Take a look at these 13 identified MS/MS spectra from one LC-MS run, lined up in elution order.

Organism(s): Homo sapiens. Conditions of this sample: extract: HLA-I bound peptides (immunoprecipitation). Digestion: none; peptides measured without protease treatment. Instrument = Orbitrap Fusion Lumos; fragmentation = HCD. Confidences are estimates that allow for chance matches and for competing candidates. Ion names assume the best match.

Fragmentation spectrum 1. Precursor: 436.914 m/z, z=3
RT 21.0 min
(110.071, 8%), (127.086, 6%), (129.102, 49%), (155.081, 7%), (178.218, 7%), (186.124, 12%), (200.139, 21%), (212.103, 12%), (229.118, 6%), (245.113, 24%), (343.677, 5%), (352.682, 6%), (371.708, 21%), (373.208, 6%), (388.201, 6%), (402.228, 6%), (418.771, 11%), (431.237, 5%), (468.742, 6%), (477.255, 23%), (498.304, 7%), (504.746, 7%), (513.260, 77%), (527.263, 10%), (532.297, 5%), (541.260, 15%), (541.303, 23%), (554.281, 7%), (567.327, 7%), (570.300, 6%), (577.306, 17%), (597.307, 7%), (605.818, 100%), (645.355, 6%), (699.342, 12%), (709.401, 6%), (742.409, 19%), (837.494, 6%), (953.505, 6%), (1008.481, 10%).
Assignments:
200.139 → a2
245.113 → y2
371.708 → y7 2+
373.208 → y3
431.237 → prec-NH3 3+
468.742 → y9-NH3 2+
477.255 → y9 2+
498.304 → internal-PGSKK
532.297 → y10-H2O 2+
541.303 → y10 2+
567.327 → b5
645.355 → y6
742.409 → y7
953.505 → y9
Assignment: NLKPNPGSKKPE, near certain
Calculated monoisotopic mass: 1307.7197 Da | Matched intensity: 30% | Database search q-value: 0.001 | Precursor neutral mass: 1307.720 Da

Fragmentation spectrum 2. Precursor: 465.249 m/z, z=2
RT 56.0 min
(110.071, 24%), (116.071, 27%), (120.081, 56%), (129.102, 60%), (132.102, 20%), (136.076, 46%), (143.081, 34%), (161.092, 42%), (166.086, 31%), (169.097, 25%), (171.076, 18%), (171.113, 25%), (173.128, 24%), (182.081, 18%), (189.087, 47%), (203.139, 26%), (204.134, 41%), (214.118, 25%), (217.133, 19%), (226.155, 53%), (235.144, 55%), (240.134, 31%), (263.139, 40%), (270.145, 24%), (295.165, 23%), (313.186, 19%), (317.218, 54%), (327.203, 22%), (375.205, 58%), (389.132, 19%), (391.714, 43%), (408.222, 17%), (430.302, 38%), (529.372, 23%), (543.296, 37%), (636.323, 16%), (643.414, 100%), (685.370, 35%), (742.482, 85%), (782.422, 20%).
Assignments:
120.081 → imm. F
217.133 → a2
375.205 → y3
391.714 → y8 2+
543.296 → y5
685.370 → y7
782.422 → y8
Assignment: FPAAPAPKM, near certain
Calculated monoisotopic mass: 928.4841 Da | Matched intensity: 19% | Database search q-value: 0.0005 | Precursor neutral mass: 928.483 Da
Probable second peptide in the scan: STVNVILGK [z=2] - b2 189.087, y2 204.134, y3 317.218, y4 430.302, y5 529.372, y6 643.414, y7 742.482

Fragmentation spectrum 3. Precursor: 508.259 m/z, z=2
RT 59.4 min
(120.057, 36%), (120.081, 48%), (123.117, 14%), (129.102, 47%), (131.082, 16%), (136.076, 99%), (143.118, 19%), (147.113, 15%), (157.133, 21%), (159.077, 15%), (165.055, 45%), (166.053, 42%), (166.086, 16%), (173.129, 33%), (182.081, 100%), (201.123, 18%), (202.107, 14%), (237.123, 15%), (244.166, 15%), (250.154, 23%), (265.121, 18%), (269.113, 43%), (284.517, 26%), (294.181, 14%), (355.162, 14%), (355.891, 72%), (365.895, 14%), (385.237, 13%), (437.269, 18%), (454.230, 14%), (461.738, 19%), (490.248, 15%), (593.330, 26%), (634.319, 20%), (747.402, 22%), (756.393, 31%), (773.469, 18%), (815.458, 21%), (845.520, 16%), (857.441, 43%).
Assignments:
120.081 → imm. F
131.082 → a2
136.076 → imm. Y
159.077 → b2
182.081 → y1
269.113 → y2
634.319 → b6
747.402 → b7
857.441 → y7
Assignment: ASFKAELSY, very likely
Calculated monoisotopic mass: 1014.5022 Da | Matched intensity: 36% | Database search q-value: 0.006 | Precursor neutral mass: 1014.503 Da

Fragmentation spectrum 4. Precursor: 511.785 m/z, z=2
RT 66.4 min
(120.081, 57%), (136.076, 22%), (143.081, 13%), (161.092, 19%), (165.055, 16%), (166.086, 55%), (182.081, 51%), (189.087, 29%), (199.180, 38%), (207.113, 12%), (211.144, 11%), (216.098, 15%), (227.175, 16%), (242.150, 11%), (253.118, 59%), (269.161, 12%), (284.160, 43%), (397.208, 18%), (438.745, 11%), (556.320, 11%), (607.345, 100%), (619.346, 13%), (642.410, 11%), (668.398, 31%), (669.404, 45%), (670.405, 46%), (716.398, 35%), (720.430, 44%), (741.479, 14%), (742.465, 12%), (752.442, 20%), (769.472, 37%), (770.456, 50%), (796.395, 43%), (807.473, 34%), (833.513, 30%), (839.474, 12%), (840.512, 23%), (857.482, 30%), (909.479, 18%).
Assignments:
120.081 → imm. F
166.086 → y1
216.098 → b2
253.118 → y2
556.320 → b5
669.404 → b6
752.442 → b7-H2O
770.456 → b7
807.473 → y7
839.474 → b8-H2O
857.482 → b8
Assignment: SQARLLTSF, near certain
Calculated monoisotopic mass: 1021.5556 Da | Matched intensity: 33% | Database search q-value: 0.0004 | Precursor neutral mass: 1021.555 Da

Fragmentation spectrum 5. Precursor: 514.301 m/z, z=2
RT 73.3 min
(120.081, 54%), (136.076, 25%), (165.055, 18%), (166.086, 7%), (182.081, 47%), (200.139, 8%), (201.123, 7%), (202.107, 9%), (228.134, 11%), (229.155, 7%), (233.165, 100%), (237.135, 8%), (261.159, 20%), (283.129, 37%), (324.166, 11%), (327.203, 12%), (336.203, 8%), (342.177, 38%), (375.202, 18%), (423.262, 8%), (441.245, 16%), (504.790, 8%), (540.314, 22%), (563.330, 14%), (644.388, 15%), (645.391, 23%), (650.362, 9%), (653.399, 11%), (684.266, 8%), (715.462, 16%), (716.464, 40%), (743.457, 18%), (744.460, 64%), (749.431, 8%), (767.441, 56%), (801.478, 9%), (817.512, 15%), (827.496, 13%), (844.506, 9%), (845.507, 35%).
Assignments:
120.081 → imm. F
200.139 → internal-IN-CO
228.134 → internal-IN
233.165 → a2
237.135 → internal-VH
261.159 → b2
324.166 → y3-H2O
327.203 → y6 2+
336.203 → internal-VVH
342.177 → y3
375.202 → b3
441.245 → y4
540.314 → y5
653.399 → y6
749.431 → y7-H2O
767.441 → y7
Assignment: FINIVVHSV, near certain
Calculated monoisotopic mass: 1026.5862 Da | Matched intensity: 47% | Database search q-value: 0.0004 | Precursor neutral mass: 1026.587 Da

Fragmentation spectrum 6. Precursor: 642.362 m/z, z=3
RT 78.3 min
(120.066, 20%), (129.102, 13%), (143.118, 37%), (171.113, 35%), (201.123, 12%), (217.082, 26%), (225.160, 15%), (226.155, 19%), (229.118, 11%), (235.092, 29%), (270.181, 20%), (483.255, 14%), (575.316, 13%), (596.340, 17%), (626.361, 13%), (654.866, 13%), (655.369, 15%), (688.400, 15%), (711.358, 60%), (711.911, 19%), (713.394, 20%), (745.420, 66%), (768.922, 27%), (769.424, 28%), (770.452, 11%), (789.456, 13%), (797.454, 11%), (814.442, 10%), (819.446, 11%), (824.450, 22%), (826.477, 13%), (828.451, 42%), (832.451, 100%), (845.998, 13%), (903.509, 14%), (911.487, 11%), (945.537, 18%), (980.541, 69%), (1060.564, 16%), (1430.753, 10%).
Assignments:
120.066 → y1
143.118 → a2
171.113 → b2
201.123 → internal-LS
217.082 → y2-H2O
226.155 → internal-PK
229.118 → internal-LD
235.092 → y2
270.181 → b3
483.255 → internal-PKEGA
575.316 → y5
596.340 → internal-PKEGAL
688.400 → y6
745.420 → y7
789.456 → b16 2+
814.442 → y8-H2O
819.446 → y16-H2O 2+
828.451 → y16 2+
832.451 → y8
845.998 → b17 2+
903.509 → b18 2+
945.537 → y9
980.541 → b10
1060.564 → y10
1430.753 → y14
Assignment: GLVPKEGALDLSGLRAIDT, near certain
Calculated monoisotopic mass: 1924.0629 Da | Matched intensity: 69% | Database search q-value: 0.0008 | Precursor neutral mass: 1924.064 Da

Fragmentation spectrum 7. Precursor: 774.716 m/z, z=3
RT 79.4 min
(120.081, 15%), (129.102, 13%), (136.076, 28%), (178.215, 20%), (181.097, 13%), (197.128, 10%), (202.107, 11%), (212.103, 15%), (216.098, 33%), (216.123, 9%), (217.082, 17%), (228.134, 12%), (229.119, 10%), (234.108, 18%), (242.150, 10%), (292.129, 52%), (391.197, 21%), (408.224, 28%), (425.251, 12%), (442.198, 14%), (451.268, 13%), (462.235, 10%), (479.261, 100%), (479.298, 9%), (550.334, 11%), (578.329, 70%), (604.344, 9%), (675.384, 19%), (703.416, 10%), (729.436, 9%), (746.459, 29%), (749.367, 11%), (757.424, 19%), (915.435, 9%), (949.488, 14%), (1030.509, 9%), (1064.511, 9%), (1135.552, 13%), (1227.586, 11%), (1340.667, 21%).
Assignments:
120.081 → imm. F
136.076 → imm. Y
216.098 → y2-H2O
217.082 → y2-NH3
234.108 → y2
292.129 → b2
391.197 → b3
749.367 → b6
949.488 → y8
1064.511 → y9
1135.552 → y10
Assignment: YQVLNMPNLNADQRNGFIQS, very likely
Calculated monoisotopic mass: 2321.1223 Da | Matched intensity: 30% | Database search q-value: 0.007 | Precursor neutral mass: 2321.126 Da

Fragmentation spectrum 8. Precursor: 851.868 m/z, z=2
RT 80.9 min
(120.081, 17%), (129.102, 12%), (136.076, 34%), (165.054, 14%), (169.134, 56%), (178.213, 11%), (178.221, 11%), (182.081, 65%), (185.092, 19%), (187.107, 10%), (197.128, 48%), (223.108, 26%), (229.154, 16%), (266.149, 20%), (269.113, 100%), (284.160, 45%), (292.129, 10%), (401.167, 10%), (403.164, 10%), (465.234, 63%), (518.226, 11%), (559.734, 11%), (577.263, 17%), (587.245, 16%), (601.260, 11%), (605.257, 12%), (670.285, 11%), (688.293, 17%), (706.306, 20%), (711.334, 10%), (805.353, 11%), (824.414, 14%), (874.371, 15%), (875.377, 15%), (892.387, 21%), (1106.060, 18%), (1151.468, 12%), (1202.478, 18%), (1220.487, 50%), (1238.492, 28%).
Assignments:
120.081 → imm. F
136.076 → imm. Y
169.134 → internal-PV-CO
182.081 → y1
185.092 → b2
187.107 → internal-VS
197.128 → internal-PV
266.149 → internal-SPV-H2O
269.113 → y2
284.160 → internal-SPV
401.167 → b4
465.234 → y4
518.226 → internal-PSEGF
577.263 → a6
587.245 → b6-H2O
605.257 → b6
688.293 → b7-H2O
706.306 → b7
874.371 → b8-H2O
875.377 → b8-H2O isotope
892.387 → b8
1151.468 → b11
1220.487 → b12-H2O
1238.492 → b12
Assignment: SPSEGFTWSDGSPVSY, near certain
Calculated monoisotopic mass: 1701.7158 Da | Matched intensity: 77% | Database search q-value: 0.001 | Precursor neutral mass: 1701.721 Da

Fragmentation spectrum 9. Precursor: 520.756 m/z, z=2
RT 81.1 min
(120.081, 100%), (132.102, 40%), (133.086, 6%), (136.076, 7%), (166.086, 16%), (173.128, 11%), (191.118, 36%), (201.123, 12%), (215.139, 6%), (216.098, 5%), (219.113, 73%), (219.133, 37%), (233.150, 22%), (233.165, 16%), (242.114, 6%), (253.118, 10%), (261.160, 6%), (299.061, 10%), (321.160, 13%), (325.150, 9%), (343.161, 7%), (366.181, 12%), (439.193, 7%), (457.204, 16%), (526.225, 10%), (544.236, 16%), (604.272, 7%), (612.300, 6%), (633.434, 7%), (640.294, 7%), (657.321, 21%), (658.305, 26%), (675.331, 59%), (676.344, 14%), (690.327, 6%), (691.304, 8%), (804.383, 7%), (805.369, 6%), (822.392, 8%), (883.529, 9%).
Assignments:
120.081 → imm. F
132.102 → y1
191.118 → a2
201.123 → y2-H2O
216.098 → internal-TN
219.113 → b2
219.133 → y2
242.114 → internal-PGS
343.161 → internal-PGST
366.181 → b3
457.204 → internal-PGSTN
544.236 → internal-PGSTNS
657.321 → y7-H2O
658.305 → y7-NH3
675.331 → y7
690.327 → b7-H2O
805.369 → y8-NH3
Assignment: FAFPGSTNSL, very likely
Calculated monoisotopic mass: 1039.4975 Da | Matched intensity: 68% | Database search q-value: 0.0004 | Precursor neutral mass: 1039.497 Da

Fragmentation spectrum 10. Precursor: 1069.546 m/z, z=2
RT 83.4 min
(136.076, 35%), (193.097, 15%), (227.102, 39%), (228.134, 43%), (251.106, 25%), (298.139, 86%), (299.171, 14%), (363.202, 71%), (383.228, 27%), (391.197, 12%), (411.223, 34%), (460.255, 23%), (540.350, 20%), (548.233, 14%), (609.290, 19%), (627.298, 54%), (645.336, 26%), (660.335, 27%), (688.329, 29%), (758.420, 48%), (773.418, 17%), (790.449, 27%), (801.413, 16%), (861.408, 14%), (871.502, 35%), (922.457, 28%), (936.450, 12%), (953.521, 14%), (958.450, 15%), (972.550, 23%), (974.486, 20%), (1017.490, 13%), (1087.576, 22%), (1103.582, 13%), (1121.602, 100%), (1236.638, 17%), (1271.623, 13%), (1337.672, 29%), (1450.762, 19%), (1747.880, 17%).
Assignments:
136.076 → imm. Y
227.102 → internal-PE
228.134 → b3
251.106 → y2
298.139 → internal-PEA
299.171 → internal-GQI
363.202 → a4
391.197 → b4
411.223 → internal-PEAI
460.255 → internal-PAYK
627.298 → internal-PEAITD
645.336 → internal-PAYKGQ
660.335 → y12-H2O 2+
688.329 → b7
773.418 → y7-NH3
790.449 → y7
801.413 → b8
953.521 → y8
1017.490 → b10
1103.582 → y10-H2O
1121.602 → y10
1236.638 → y11
1337.672 → y12
1450.762 → y13
1747.880 → y16
Assignment: LGGYPEAITDPAYKGQILTM, very likely
Calculated monoisotopic mass: 2137.0765 Da | Matched intensity: 71% | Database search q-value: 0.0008 | Precursor neutral mass: 2137.077 Da

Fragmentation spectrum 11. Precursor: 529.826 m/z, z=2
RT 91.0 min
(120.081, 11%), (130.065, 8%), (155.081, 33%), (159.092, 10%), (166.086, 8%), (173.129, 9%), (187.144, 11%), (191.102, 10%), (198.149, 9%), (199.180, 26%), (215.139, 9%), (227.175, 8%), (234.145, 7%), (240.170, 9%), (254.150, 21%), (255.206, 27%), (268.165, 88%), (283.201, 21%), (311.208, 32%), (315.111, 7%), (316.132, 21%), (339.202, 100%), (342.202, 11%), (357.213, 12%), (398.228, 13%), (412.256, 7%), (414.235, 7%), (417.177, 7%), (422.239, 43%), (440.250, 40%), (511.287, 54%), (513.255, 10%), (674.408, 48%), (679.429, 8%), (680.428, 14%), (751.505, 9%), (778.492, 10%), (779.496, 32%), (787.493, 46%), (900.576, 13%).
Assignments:
234.145 → y2
254.150 → b3-H2O
674.408 → y6
787.493 → y7
900.576 → y8
Assignment: ASLIDLLVSK, very likely
Calculated monoisotopic mass: 1057.6383 Da | Matched intensity: 16% | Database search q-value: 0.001 | Precursor neutral mass: 1057.637 Da

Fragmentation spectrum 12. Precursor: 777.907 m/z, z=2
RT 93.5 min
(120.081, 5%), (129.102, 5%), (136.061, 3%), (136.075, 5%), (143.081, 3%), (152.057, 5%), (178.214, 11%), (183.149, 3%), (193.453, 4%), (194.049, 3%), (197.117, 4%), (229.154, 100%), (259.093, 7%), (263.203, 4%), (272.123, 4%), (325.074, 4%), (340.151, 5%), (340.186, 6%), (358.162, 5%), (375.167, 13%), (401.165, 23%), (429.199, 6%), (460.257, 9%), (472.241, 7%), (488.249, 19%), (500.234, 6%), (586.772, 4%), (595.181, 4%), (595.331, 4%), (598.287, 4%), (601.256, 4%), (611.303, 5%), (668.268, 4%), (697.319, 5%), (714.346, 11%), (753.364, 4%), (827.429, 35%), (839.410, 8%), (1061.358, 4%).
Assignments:
136.075 → imm. Y
143.081 → b2
229.154 → y2
259.093 → internal-EE
272.123 → b3
340.151 → internal-EEV-H2O
340.186 → internal-PIE
358.162 → internal-EEV
375.167 → internal-PYN
401.165 → b4
429.199 → internal-AEEV
472.241 → a5
488.249 → internal-PYNI
500.234 → b5
714.346 → internal-PIEPYN
827.429 → y7-H2O
839.410 → b8
Assignment: AAEEVPIEPYNIPL, very likely
Calculated monoisotopic mass: 1553.7977 Da | Matched intensity: 72% | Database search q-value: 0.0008 | Precursor neutral mass: 1553.799 Da

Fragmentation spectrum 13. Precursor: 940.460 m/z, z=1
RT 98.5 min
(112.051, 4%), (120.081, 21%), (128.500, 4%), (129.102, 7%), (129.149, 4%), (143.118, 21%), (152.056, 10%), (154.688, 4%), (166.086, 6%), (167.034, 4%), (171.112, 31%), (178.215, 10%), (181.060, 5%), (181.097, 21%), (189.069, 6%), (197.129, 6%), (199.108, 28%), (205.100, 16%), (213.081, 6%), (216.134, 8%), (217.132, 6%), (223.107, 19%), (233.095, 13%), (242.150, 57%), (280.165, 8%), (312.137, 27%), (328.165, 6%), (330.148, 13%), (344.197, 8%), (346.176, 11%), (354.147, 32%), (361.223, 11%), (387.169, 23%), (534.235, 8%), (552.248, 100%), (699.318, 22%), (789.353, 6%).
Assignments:
120.081 → imm. F
143.118 → a2
166.086 → y1
171.112 → b2
181.097 → internal-PT-H2O
189.069 → internal-MG
199.108 → internal-PT
205.100 → internal-TM-CO
223.107 → y2
233.095 → internal-TM
242.150 → b3
312.137 → internal-PTM-H2O
328.165 → internal-FPT-H2O
330.148 → internal-PTM
346.176 → internal-FPT
354.147 → y3
387.169 → internal-PTMG
534.235 → y5-H2O
552.248 → y5
699.318 → y6
Assignment: GIAFPTMGF, near certain
Calculated monoisotopic mass: 939.4524 Da | Matched intensity: 81% | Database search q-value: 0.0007 | Precursor neutral mass: 939.453 Da